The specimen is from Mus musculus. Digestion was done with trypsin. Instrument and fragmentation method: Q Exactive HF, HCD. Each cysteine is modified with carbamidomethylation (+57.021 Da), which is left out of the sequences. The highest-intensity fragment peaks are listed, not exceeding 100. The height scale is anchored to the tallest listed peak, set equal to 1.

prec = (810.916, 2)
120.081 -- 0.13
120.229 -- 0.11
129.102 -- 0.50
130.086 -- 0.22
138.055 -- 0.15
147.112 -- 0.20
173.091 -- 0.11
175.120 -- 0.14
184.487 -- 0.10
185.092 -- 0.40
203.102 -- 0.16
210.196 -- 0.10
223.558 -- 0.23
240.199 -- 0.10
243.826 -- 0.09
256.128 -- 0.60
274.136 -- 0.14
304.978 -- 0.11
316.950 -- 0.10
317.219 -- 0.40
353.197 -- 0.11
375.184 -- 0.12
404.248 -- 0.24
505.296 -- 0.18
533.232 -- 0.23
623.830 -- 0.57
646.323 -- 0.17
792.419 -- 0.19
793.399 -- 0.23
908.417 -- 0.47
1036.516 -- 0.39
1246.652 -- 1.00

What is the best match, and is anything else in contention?
TTATPLKDNTQQFR (very strong)

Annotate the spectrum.
y(10) at 1246.652 | b(3)-H2O at 256.128 | y(10)^2+ at 623.830 | y(7) at 908.417 | b(2)-H2O at 185.092 | y(8) at 1036.516 | y(6) at 793.399 | b(2) at 203.102 | b(3) at 274.136 | y(1) at 175.120 | immonium F at 120.081 | b(4) at 375.184 | internal TA at 173.091

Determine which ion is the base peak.
It is y(10) at m/z 1246.652: the last 10 residues (PLKDNTQQFR), charge 1+.